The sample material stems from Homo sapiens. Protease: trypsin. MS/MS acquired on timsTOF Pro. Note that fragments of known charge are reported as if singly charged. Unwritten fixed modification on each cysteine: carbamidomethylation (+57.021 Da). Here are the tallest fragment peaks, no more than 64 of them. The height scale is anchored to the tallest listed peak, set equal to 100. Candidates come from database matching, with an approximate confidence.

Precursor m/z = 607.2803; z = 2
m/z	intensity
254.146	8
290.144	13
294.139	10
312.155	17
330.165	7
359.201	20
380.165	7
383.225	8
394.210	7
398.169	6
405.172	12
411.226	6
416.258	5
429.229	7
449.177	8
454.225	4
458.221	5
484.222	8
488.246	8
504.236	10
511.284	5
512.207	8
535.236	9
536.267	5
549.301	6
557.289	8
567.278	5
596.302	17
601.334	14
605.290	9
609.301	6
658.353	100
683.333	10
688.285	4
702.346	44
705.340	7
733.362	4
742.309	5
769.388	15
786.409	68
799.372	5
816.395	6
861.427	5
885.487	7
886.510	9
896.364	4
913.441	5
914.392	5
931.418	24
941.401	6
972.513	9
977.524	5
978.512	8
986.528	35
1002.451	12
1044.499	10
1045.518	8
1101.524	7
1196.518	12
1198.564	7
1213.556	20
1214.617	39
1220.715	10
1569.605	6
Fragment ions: none made
Interpretation: unidentified